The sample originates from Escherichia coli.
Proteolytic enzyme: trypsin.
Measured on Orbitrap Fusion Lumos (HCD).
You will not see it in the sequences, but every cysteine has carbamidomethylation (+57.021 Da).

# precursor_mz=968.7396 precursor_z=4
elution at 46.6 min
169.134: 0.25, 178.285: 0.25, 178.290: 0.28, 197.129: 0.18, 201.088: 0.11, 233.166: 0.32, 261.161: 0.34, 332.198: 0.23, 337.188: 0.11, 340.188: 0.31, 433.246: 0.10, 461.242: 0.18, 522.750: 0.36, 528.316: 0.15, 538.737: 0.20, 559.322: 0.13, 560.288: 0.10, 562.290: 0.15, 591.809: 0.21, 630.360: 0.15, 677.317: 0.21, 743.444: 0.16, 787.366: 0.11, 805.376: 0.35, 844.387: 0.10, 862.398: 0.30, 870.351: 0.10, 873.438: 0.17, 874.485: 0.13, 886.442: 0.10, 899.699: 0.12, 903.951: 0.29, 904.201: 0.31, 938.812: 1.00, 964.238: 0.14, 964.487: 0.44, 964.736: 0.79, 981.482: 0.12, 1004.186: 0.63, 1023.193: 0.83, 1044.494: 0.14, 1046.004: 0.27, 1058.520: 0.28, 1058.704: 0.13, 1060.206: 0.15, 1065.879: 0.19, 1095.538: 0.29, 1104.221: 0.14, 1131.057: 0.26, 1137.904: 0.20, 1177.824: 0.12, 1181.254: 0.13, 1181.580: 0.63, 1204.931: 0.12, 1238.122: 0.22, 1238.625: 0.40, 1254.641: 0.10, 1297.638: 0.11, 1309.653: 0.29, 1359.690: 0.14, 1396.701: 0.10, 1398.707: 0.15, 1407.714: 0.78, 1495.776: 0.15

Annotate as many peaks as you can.
* 559.322 = y5
* 630.360 = y6
* 743.444 = y7
* 874.485 = y8
* 591.809 = y11++
* 1297.638 = y12
* 1396.701 = y13
* 1495.776 = y14
* 981.482 = y18++
* 1046.004 = y19++
* 1095.538 = y20++
* 1131.057 = y21++
* 1181.580 = y22++
* 1238.122 = y23++
* 1309.653 = y24++
* 873.438 = y24+++
* 1407.714 = y26++
* 938.812 = y26+++
* 1004.186 = y28+++
* 1023.193 = y29+++
* 1065.879 = y30+++
* 1104.221 = y31+++
* 1137.904 = y32+++
* 261.161 = b2
* 332.198 = b3
* 461.242 = b4
* 562.290 = b5
* 677.317 = b6
* 805.376 = b7
* 862.398 = b8
* 1058.520 = b10
* 1254.641 = b12
* 1238.625 = b23++
* 1398.707 = y26-H2O++
* 787.366 = b7-H2O
* 844.387 = b8-H2O
* 233.166 = a2
* 433.246 = a4
* 964.238 = prec-H2O++++
* 964.487 = prec-NH3++++
* 169.134 = int PV-CO
* 197.129 = int PV
* 201.088 = int AE
* 340.188 = int PVE[+14.0157]
* 964.736 = prec-NH3++++ M+1

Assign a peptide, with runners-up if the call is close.
FLAETDQGPVPVE[+14.0157]ITAVEDDHVVVDGNHMLAGQNLK
ID confidence: fairly high